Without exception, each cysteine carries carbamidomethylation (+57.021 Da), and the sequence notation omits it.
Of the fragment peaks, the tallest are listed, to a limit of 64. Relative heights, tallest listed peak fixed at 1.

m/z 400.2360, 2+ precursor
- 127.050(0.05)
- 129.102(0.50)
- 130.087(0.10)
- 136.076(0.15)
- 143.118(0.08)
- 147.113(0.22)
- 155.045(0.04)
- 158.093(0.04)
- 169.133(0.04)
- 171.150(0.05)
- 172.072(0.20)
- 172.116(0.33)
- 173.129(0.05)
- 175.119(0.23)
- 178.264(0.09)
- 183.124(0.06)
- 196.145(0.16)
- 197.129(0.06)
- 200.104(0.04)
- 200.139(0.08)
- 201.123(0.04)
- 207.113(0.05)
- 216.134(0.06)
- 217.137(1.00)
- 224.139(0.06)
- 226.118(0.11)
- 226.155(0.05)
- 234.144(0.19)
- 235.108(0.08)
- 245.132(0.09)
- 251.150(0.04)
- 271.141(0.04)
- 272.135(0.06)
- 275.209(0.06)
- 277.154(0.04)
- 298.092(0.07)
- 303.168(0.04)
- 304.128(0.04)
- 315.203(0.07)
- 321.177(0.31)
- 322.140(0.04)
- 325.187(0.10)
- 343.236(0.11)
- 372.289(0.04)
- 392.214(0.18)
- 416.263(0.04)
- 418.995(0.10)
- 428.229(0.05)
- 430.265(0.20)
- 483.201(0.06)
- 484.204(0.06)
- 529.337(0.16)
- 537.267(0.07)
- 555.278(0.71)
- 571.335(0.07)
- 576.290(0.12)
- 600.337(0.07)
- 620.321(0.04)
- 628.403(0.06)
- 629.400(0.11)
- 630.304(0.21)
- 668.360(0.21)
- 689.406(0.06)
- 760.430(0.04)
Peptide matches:
- GNVVSPVK | 0.99
Mods: none
Formula: C35H62N10O11
Theoretical neutral mass: 798.4600 Da
Bonds covered: 5 of 7
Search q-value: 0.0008
Source protein: Pro-cathepsin H (Ctsh, P49935)
Location: 124-131
Fragment matches: y1-18 at 129.102, y1-17 at 130.087, y1 at 147.113, b2-17 at 155.045, b2 at 172.072, b3 at 271.141, y3 at 343.236, y4 at 430.265, y5 at 529.337, b6-17 at 537.267, y6 at 628.403

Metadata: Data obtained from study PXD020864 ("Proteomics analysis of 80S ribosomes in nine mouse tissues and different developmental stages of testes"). Biological source: Mus musculus. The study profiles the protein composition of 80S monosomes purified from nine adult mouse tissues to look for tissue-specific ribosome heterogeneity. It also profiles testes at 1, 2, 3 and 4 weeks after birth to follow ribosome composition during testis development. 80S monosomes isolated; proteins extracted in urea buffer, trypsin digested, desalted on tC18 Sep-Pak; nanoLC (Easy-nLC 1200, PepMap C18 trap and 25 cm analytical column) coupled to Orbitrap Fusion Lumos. Conditions of this sample: material: liver; time: adult; extract: 80S ribosome (monosome) proteins. Proteolytic enzyme: trypsin. Instrument: Orbitrap Fusion Lumos; fragmentation: HCD.